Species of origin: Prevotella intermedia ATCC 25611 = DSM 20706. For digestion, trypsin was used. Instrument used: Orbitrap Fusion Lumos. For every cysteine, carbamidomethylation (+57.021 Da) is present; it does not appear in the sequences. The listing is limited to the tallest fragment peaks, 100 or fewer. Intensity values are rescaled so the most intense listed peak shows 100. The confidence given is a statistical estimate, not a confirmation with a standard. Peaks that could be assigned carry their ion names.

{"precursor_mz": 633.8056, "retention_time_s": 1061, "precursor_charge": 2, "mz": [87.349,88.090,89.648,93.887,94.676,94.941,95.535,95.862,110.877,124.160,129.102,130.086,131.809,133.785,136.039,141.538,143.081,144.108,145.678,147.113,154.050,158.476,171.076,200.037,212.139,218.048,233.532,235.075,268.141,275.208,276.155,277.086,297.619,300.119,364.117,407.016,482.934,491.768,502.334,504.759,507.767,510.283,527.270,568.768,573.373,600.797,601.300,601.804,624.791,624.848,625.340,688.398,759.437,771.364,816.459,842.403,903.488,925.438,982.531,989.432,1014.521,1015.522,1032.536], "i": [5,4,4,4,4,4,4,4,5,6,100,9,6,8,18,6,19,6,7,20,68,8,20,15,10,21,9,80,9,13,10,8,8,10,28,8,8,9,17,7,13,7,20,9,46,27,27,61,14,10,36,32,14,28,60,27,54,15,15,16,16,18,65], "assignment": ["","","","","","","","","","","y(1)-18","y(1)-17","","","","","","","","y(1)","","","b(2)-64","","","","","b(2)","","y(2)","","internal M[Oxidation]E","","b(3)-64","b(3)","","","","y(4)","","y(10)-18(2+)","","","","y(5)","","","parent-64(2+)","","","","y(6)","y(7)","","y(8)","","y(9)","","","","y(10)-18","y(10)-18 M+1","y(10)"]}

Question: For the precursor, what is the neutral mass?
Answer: Evaluating 2 × (m/z − 1.00728) gives 1265.597 Da.

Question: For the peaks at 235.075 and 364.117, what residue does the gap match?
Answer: The step is 129.042; glutamate (E) has residue mass 129.043 and matches it.

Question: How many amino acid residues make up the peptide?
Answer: It contains 12 residues.

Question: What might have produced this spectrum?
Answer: SM[Oxidation]ESGAN[Deamidated]ANLKK
Match confidence: confident, 99%

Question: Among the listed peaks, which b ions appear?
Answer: b2 and b3.